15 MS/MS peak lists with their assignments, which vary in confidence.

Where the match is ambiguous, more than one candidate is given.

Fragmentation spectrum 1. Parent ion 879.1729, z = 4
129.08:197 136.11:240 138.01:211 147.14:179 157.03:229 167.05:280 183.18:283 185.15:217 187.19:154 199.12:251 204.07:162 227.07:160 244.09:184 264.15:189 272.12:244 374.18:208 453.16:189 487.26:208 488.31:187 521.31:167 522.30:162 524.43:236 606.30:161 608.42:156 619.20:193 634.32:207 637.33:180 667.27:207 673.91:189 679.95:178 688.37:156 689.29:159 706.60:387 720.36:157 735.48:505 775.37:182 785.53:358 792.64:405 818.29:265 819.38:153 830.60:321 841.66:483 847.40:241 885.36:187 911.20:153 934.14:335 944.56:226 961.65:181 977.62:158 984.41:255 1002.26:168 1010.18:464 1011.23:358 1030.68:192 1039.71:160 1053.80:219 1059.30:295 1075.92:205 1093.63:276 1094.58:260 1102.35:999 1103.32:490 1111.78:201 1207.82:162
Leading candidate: unknown

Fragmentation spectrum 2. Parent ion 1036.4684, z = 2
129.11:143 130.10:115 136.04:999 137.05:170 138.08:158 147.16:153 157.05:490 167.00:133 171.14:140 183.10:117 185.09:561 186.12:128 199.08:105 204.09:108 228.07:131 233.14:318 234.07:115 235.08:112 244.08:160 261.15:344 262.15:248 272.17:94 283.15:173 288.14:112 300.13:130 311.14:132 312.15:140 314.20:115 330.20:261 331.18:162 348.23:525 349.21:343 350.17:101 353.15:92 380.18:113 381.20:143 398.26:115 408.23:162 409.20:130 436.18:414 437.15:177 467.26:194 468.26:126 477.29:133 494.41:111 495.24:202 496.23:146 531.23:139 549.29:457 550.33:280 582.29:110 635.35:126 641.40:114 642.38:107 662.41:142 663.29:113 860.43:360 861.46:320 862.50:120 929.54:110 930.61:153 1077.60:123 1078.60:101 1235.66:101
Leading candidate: SPYFSASSAFS[Phospho]PTILSSDK
Confidence: 0.65
Competing matches: SPYFSAS[Phospho]SAFSPTILSSDK - 0.15; SPYFSASS[Phospho]AFSPTILSSDK - 0.15
Protein match: Kinesin-like protein KIF21A (Kif21a, Q9QXL2) | Protein positions: 514-532
Fragment ions for the first candidate:
129.11 → y1-H2O
136.04 → immonium Y
147.16 → y1
157.05 → a2
167.00 → b2-H2O
185.09 → b2
262.15 → y2
330.20 → b3-H2O
348.23 → b3
349.21 → y3
350.17 → y3+i
436.18 → y4
467.26 → a4
477.29 → b4-H2O
495.24 → b4
549.29 → y5
582.29 → b5
635.35 → b6-H2O
662.41 → y6
860.43 → y8
929.54 → y9-H3PO4

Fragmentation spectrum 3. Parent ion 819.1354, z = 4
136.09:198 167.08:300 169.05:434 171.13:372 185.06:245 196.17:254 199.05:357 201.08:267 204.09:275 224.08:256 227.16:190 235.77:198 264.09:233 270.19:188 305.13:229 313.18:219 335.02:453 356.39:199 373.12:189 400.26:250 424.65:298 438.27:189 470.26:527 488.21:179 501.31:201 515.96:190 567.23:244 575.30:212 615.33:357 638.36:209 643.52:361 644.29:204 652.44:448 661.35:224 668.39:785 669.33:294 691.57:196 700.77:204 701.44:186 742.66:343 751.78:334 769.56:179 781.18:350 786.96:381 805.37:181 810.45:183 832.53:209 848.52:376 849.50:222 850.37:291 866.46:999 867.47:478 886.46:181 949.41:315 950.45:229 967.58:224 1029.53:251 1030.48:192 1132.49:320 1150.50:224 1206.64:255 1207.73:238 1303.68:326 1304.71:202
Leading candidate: unassigned

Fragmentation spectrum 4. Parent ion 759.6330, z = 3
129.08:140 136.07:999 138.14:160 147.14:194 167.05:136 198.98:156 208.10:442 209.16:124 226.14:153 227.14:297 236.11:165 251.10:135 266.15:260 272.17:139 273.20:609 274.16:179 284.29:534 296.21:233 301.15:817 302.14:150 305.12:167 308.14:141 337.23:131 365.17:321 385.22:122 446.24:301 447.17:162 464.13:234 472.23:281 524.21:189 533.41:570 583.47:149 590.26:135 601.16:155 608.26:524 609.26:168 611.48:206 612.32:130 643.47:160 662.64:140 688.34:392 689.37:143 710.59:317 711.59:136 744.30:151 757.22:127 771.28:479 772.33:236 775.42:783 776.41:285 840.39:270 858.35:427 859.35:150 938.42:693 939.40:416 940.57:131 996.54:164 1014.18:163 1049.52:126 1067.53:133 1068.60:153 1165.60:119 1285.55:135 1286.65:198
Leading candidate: not identified

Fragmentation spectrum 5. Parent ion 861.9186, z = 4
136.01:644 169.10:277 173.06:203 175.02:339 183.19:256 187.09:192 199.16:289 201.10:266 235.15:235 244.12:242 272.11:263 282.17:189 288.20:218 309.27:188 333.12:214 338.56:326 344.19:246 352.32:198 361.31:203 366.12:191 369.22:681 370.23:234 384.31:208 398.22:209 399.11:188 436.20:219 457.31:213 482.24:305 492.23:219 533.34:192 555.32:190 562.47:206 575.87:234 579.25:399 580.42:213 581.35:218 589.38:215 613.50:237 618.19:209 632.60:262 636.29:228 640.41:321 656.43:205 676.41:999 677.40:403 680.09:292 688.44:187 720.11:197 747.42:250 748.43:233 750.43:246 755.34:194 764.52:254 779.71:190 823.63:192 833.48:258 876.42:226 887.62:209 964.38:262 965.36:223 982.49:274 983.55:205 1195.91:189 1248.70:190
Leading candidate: no reliable match

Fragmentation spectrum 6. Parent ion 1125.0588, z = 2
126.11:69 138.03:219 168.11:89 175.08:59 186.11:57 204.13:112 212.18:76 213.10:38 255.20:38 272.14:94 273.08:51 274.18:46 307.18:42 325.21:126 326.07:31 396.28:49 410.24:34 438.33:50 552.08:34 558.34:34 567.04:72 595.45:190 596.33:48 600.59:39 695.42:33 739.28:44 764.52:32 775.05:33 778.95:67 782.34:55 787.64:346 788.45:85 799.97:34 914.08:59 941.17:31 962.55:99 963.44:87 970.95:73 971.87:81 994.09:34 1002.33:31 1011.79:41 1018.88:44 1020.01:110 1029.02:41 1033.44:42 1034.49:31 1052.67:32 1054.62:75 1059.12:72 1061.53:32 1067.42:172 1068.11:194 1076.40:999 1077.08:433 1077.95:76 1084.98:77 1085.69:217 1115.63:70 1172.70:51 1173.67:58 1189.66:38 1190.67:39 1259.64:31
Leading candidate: LPNLASPS[Phospho]AEGPPRPSPGTAPR
Confidence: 0.50
Competing matches: LPNLAS[Phospho]PSAEGPPRPSPGTAPR - 0.45
Protein match: Target of Myb1 membrane trafficking protein (Tom1, O88746) | Protein positions: 457-478
Fragment ions for the first candidate:
175.08 → y1
255.20 → y2-NH3
272.14 → y2
307.18 → b3-H2O
325.21 → b3
410.24 → a4
438.33 → b4
567.04 → y11²⁺
595.45 → y12²⁺
695.42 → y14²⁺
764.52 → y8-H2O
782.34 → y8
962.55 → b10-H3PO4
1020.01 → y20²⁺ or y21-H3PO4²⁺
1076.40 → precursor-H3PO4²⁺
1115.63 → y11-NH3
1172.70 → y12-NH3
1189.66 → y12

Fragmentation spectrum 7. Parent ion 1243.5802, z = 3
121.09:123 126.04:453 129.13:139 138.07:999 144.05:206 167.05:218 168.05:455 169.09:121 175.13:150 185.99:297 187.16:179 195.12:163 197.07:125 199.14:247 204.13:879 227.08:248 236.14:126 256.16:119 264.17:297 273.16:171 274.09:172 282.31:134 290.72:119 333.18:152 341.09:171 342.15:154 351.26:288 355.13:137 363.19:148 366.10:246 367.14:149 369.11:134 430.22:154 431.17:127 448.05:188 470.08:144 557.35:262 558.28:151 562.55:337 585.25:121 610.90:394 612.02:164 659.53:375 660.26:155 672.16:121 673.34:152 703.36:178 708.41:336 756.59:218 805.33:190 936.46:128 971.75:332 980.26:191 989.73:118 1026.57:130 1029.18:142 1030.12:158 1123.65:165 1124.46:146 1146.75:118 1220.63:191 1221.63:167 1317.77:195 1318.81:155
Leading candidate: not identified

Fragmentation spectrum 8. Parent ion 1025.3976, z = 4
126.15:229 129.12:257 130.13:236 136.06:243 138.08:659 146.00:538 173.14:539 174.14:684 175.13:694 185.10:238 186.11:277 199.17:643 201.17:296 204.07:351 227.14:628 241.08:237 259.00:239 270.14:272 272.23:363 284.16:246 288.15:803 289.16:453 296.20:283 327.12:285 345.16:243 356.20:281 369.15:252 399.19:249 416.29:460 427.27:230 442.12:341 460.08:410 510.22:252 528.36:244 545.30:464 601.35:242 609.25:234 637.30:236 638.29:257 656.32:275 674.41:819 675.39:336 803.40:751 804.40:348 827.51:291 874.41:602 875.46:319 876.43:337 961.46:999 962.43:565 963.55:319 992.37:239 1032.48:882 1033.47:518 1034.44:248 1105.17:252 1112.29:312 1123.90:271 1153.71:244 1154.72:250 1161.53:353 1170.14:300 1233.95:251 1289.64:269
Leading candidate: not identified

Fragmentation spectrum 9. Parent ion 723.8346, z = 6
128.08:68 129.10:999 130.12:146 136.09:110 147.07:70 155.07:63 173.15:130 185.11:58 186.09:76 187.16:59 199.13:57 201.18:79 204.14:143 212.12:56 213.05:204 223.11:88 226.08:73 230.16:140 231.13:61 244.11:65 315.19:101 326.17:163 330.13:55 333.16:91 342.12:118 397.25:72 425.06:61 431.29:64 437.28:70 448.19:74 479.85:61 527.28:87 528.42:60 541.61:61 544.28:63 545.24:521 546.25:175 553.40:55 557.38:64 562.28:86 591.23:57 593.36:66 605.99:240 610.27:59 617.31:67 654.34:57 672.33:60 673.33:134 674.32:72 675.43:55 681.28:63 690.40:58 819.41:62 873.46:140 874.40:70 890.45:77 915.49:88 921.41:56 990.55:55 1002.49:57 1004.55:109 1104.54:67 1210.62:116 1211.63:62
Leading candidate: none found

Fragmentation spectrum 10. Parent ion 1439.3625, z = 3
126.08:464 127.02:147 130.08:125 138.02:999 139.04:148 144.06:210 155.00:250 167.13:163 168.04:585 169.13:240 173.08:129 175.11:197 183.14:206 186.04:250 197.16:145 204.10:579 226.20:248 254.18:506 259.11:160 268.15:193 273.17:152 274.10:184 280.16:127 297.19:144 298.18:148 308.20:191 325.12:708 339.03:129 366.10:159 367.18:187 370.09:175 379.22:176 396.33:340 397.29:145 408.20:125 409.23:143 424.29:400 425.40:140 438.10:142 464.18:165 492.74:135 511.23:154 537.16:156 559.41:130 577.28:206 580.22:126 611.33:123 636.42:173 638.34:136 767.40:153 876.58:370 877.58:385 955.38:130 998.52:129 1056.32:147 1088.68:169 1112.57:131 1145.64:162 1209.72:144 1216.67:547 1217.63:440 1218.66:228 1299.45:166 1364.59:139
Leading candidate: not identified

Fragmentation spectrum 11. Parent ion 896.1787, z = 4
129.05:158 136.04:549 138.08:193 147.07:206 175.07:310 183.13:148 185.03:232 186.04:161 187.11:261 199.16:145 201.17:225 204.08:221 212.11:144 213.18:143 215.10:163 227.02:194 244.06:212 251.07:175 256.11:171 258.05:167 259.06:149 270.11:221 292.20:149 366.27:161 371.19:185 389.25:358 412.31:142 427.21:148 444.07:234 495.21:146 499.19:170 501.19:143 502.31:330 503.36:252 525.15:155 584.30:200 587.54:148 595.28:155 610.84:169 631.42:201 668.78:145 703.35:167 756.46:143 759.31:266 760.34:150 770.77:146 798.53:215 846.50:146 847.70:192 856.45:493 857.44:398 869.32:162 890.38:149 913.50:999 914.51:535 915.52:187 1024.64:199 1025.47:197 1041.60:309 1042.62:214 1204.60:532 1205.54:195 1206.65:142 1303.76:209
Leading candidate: unidentified

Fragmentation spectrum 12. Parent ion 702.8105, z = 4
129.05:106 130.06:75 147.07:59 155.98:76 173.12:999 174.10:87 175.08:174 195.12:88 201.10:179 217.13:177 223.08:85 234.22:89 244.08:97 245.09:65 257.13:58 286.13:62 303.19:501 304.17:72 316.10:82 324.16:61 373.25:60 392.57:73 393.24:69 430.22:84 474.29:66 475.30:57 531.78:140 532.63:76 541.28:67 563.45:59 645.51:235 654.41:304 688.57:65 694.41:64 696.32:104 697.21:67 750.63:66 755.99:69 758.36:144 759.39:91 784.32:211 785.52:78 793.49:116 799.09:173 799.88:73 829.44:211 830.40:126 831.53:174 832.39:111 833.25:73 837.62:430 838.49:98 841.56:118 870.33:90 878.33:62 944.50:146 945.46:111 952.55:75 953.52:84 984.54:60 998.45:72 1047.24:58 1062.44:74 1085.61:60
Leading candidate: SLDGAEFS[Phospho]RPASVSENHDAGPEGDKR
Confidence: 0.50
Competing matches: SLDGAEFSRPASVS[Phospho]ENHDAGPEGDKR - 0.30; SLDGAEFSRPAS[Phospho]VSENHDAGPEGDKR - 0.20
Protein match: Band 4.1-like protein 1 (Epb41l1, Q9Z2H5) | Protein positions: 430-455
Fragment ions for the first candidate:
173.12 → a2
175.08 → y1
201.10 → b2
286.13 → y2-NH3
303.19 → y2
316.10 → b3
373.25 → b4
541.28 → y10²⁺
755.99 → y14²⁺
758.36 → y7
759.39 → y7+i
829.44 → y8
830.40 → y8+i
837.62 → y24-H3PO4³⁺
944.50 → y9
952.55 → y18-H2O²⁺

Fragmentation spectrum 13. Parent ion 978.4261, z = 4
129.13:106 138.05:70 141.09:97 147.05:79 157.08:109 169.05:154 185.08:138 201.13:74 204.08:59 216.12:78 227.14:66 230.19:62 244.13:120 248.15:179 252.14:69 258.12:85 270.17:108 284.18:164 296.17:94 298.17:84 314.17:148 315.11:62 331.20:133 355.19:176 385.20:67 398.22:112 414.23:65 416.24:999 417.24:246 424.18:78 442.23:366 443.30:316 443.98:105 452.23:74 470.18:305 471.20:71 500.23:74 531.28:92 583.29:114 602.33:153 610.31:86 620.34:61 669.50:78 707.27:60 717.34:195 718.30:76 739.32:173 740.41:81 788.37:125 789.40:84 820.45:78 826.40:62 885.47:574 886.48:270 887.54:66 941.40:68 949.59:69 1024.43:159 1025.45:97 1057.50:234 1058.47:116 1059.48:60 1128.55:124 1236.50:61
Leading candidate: unidentified

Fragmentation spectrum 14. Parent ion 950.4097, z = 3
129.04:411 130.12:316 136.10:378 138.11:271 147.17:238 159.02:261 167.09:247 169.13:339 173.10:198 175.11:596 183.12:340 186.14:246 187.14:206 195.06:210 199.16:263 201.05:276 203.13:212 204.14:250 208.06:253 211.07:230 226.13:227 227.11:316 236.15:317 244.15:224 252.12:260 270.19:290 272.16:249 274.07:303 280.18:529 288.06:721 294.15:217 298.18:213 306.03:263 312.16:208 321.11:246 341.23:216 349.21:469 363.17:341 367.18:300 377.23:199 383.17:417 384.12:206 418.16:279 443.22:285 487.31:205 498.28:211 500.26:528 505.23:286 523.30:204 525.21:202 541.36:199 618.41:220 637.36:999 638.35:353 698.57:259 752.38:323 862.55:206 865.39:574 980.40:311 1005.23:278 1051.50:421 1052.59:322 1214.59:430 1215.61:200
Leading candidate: SSMASS[Phospho]PISSISADSFYADIDHHTSR
Confidence: 0.35
Competing matches: SSMASSPISSISADS[Phospho]FYADIDHHTSR - 0.20; SSMASSPISSIS[Phospho]ADSFYADIDHHTSR - 0.15; SSMASSPISS[Phospho]ISADSFYADIDHHTSR - 0.10; other - 0.20
Protein match: Protein piccolo (Pclo, Q9QYX7) | Protein positions: 3947-3972
Fragment ions for the first candidate:
136.10 → immonium Y
147.17 → a2
175.11 → y1 or b2
244.15 → y2-H2O
288.06 → b3-H2O
306.03 → b3
363.17 → y3
377.23 → b4
500.26 → y4
637.36 → y5
638.35 → y5+i
752.38 → y6
865.39 → y7
980.40 → y8
1005.23 → y18²⁺
1051.50 → y9
1052.59 → y9+i
1214.59 → y10
1215.61 → y10+i

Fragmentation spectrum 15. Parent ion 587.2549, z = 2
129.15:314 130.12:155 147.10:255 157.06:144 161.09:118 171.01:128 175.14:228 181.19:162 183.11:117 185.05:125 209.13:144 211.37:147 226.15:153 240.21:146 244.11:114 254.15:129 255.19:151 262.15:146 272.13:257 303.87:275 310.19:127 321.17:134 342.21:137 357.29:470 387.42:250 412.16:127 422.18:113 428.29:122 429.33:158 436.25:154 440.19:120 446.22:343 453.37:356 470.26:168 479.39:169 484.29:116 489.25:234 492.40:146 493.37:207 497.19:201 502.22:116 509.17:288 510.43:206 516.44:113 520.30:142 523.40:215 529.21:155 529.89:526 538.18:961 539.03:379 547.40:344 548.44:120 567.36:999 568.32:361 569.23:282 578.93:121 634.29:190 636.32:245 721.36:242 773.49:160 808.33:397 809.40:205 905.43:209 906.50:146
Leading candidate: TSNHS[Phospho]PPTPR
Confidence: 0.98
Competing matches: nothing close
Chemical formula: C45H73N16O19P | Protein match: Regulating synaptic membrane exocytosis protein 2 (Rims2, Q9EQZ7) | Protein positions: 468-477 | Residues the ladder does not order: T1-S2, P7-T8
Fragment ions:
157.06 → y1-H2O
161.09 → a2
171.01 → b2-H2O
175.14 → y1
254.15 → y2-H2O
255.19 → y2-NH3 or b5-H3PO4²⁺
272.13 → y2
412.16 → a4
422.18 → b4-H2O
436.25 → y7²⁺
440.19 → b4
470.26 → y4
493.37 → y8²⁺
509.17 → b5-H3PO4
538.18 → precursor-H3PO4²⁺
567.36 → y5
568.32 → y5+i
636.32 → y6-H3PO4
773.49 → y7-H3PO4

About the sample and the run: Sampled organism(s): Mus musculus. Measurements were performed with Orbitrap Fusion Lumos as the instrument. Fragment tolerance: 0.5 m/z.